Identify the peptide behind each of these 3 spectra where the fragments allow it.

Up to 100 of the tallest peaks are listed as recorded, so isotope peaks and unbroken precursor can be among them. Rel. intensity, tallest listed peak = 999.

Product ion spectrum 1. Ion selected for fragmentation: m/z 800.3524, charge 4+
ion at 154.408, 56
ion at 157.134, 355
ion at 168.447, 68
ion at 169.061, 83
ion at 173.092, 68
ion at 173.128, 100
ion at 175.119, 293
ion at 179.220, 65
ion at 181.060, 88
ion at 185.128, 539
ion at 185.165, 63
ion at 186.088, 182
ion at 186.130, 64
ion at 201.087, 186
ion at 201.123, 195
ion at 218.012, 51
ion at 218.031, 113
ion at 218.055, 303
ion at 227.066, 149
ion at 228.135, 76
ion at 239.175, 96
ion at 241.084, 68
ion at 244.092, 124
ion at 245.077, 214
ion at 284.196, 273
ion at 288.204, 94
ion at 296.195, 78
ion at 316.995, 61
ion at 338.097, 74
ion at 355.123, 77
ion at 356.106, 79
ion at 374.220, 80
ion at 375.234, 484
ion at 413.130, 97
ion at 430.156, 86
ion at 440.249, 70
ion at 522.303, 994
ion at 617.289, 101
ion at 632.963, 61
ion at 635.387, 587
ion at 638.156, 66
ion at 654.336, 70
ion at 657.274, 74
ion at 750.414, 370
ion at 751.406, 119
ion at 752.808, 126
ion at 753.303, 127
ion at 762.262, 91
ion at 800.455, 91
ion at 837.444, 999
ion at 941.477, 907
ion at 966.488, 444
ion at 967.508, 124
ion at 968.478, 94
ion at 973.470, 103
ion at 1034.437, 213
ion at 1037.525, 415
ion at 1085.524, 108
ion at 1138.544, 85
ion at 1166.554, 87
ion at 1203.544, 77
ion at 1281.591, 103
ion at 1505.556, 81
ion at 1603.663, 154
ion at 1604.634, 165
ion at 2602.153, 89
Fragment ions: 837.444: y7, 522.303: y4, 635.387: y5, 185.128: b2, 375.234: y3, 966.488: y8, 1037.525: y9, 750.414: y6, 157.134: a2, 175.119: y1, 284.196: b3, 245.077: internal-ED, 1034.437: b8, 201.123: internal-SI, 201.087: internal-EA, 186.088: internal-GQ, 1603.663: b13, 227.066: internal-ED-18, 753.303: b12(2+) M+1, 752.808: b12(2+), 1281.591: y11, 173.128: internal-SI-28, 288.204: y2, 430.156: internal-GQED, 173.092: internal-EA-28, 186.130: b2 M+1
Plausible peptides:
1. ALVLDC[Cysteinyl]HYPEDEVGQEDEAESDIFSIR (85%)
Calculated monoisotopic mass: 3197.3805 Da; Protein: Complement component 1 Q subcomponent-binding protein, mitochondrial (C1QBP, Q07021); Residues the ladder does not order: A1-L2, L4-Y8, P9-E12, G14-E16, D17-E18

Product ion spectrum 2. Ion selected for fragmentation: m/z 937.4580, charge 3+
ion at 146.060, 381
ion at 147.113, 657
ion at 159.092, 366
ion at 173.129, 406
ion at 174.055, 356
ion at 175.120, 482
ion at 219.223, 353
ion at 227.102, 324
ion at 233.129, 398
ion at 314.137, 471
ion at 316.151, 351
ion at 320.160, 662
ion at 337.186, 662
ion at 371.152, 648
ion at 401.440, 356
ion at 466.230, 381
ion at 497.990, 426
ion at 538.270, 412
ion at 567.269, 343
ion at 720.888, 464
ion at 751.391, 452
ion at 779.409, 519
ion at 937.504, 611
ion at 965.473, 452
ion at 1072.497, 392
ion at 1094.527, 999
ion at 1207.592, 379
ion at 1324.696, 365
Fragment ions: none
Plausible peptides: unknown

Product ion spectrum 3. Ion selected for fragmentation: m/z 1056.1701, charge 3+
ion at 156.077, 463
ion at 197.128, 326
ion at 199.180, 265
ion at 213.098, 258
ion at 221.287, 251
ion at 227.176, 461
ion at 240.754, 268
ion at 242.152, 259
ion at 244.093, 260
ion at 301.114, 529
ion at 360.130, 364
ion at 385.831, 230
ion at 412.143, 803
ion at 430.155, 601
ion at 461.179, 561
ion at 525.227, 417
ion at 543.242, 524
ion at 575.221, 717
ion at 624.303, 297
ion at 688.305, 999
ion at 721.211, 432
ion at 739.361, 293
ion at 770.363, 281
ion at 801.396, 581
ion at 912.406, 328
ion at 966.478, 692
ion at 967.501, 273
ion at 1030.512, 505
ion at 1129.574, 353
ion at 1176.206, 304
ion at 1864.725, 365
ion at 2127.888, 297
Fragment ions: 688.305: y6, 412.143: b4-18, 575.221: y5, 966.478: b10-18, 430.155: b4, 801.396: y7, 461.179: y4, 301.114: internal-GDQ, 543.242: b5, 1030.512: y9, 156.077: y1, 227.176: internal-LL, 525.227: b5-18, 360.130: y3, 1129.574: y10, 912.406: y8-17, 624.303: b6-18, 770.363: b8, 199.180: internal-LL-28, 244.093: internal-DQ, 213.098: y2
Plausible peptides:
1. EGDQIVGATIYFDNLQSGEVTQLLNTM[Oxidation]GH (90%)
Calculated monoisotopic mass: 3165.4925 Da; Protein: Neuroblast differentiation-associated protein AHNAK (AHNAK, Q09666); Residues the ladder does not order: E1-Q4, V6-A8, T9-E19, T21-Q22

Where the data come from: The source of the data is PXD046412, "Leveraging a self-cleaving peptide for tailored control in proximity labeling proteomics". Taxon: Homo sapiens. The study tests a T2A self-cleaving peptide and a non-cleavable mutant as matched controls for TurboID proximity labeling, so that the protein of interest is present in both experimental and control setups. It is applied to find interactors of the glucocorticoid receptor and the SARS-CoV-2 nucleocapsid and NSP7 proteins in doxycycline-inducible human cells. The enzyme used for digestion was trypsin. The data come from Q Exactive HF. These are deconvoluted peaks, so an ion of higher charge, the precursor included, can appear at its 1+ m/z.